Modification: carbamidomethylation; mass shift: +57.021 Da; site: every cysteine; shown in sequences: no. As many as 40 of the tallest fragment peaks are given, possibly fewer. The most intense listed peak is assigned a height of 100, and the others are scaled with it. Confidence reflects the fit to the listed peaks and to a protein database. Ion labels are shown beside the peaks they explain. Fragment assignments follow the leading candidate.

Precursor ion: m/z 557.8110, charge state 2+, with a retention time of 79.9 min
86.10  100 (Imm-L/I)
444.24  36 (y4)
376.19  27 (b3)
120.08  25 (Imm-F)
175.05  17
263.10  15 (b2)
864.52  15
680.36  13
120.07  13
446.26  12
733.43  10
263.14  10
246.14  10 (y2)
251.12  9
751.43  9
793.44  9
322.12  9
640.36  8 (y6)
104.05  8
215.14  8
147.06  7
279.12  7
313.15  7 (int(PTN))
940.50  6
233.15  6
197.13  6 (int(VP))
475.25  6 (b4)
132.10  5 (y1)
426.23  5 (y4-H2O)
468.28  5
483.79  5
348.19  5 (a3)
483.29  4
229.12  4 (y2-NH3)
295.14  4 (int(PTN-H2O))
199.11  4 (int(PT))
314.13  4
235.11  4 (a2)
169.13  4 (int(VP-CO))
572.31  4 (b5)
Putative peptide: FDLVPVPTNL
Assignment confidence: near certain, 99%
Modified residues: none
Theoretical neutral mass: 1113.6070 Da
Precursor error: +0.4 ppm
Intensity explained: 60%
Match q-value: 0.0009
From protein: Gelsolin (GSN, P06396)
Residues: 76-85
Order taken from the database: F1-D2, P7-T8

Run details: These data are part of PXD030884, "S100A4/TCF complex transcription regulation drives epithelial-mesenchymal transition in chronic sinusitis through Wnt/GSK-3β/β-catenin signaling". The origin of the sample is Homo sapiens. Label-free proteomic comparison of nasal mucosal tissue from patients with chronic rhinosinusitis and matched non-CRS control subjects, to find differentially expressed proteins linked to epithelial-mesenchymal transition. Only one CRS patient run is present in this deposit. Conditions of this sample: material: nasal mucosa tissue; clinical group: chronic rhinosinusitis. Protein cleavage by trypsin. Instrument and fragmentation method: Q Exactive HF, HCD.